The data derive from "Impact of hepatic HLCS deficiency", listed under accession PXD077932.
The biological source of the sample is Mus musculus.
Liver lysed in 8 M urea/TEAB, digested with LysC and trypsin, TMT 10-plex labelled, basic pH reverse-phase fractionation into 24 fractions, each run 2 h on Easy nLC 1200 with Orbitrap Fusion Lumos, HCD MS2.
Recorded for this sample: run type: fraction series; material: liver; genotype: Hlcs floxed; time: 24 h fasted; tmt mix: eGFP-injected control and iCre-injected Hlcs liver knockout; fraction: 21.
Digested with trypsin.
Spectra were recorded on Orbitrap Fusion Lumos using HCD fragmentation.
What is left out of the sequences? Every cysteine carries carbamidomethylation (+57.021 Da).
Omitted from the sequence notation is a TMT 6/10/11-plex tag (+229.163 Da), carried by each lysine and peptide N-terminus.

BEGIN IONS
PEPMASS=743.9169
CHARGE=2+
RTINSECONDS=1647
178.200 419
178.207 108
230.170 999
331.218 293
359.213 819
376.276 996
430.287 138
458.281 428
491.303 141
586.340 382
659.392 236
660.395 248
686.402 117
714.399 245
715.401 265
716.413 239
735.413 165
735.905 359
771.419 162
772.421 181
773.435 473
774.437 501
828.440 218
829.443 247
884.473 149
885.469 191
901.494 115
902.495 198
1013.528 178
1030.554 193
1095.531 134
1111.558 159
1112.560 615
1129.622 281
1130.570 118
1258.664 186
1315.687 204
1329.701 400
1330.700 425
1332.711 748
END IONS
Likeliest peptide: EVQQGGPADK (0.99)
Chemical formula: C58[13C]8H109N15[15N]2O21 | Calculated mass: 1485.8193 Da | Mass error: -0.0 ppm | Share of listed intensity explained: 50% | Backbone bonds with an ion: 8 of 9 | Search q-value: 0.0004 | Protein: Na(+)/H(+) exchange regulatory cofactor NHE-RF3 (Pdzk1, Q9JIL4) | Neutral mass: 1485.819 Da | Stretches of unproven order: P7-A8
Annotation: 230.17 is whole tag | 331.22 is a1 | 359.21 is b1 | 376.28 is y1 | 430.29 is a2 | 458.28 is b2 | 491.30 is y2 | 586.34 is b3 | 659.39 is y4 | 686.40 is a4 | 714.40 is b4 | 716.41 is y5 | 771.42 is b5 | 773.44 is y6 | 828.44 is b6 | 884.47 is y7-NH3 | 901.49 is y7 | 1111.56 is b9